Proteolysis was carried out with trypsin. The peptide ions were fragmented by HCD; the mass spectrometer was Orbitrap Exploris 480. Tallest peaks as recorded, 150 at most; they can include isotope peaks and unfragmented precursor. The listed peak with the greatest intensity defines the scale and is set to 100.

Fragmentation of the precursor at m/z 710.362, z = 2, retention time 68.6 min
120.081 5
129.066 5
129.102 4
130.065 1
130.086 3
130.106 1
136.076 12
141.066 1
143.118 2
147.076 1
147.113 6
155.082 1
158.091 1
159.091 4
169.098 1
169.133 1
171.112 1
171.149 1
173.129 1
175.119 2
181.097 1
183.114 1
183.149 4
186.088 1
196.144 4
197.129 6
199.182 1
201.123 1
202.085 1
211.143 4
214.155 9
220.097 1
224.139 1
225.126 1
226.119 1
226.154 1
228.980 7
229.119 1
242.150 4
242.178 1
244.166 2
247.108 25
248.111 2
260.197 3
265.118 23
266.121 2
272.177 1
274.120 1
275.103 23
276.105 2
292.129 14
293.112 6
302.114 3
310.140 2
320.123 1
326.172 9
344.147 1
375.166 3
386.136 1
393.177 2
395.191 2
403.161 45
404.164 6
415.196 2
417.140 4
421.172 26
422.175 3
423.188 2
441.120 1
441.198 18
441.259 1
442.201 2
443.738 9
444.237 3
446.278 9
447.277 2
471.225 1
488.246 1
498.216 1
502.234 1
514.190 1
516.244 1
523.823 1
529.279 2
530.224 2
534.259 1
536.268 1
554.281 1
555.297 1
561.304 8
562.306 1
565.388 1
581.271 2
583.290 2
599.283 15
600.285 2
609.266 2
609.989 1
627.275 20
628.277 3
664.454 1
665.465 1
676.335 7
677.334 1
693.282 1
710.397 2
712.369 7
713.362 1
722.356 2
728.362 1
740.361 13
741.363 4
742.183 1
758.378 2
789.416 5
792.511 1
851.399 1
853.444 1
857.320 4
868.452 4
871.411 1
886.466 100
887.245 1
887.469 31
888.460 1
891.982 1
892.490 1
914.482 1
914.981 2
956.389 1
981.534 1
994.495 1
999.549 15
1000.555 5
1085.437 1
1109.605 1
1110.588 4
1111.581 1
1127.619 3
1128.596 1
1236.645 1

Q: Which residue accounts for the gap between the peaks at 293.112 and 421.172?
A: A gap of 128.060 fits glutamine (Q), residue mass 128.059.

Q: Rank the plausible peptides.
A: EYQIPLDDWIK [0.99]

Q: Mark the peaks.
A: 129.102 = y1-18; 130.086 = y1-17; 130.106 = y1-18 iso1; 136.076 = imm(Y); 147.113 = y1; 159.091 = imm(W); 183.149 = internal IP-28; 201.123 = internal LD-28; 211.143 = internal IP; 214.155 = internal QI-28; 229.119 = internal LD; 242.150 = internal QI; 260.197 = y2; 265.118 = a2; 266.121 = a2 iso1; 274.120 = internal DW-28; 275.103 = b2-18; 276.105 = b2-18 iso1; 292.129 = internal YQ; 293.112 = b2; 302.114 = internal DW; 326.172 = internal PLD; 344.147 = internal LDD; 393.177 = a3; 403.161 = b3-18; 404.164 = b3-18 iso1; 415.196 = internal DWI; 417.140 = internal DDW; 421.172 = b3; 422.175 = b3 iso1; 441.198 = internal PLDD; 442.201 = internal PLDD iso1; 443.738 = y7^2; 444.237 = y7^2 iso1; 446.278 = y3; 447.277 = y3 iso1; 516.244 = b4-18; 530.224 = internal LDDW; 534.259 = b4; 555.297 = y9-18^2; 561.304 = y4; 562.306 = y4 iso1; 627.275 = internal PLDDW; 628.277 = internal PLDDW iso1; 676.335 = y5; 677.334 = y5 iso1; 740.361 = internal PLDDWI; 741.363 = internal PLDDWI iso1; 789.416 = y6; 868.452 = y7-18; 886.466 = y7; 887.469 = y7 iso1; 981.534 = y8-18; 999.549 = y8; 1000.555 = y8 iso1; 1109.605 = y9-18; 1110.588 = y9-17; 1127.619 = y9

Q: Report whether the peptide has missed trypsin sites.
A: Missed sites: 0.

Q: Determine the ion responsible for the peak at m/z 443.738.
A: The ion y7^2 accounts for m/z 443.738: the last 7 residues (PLDDWIK), charge 2+.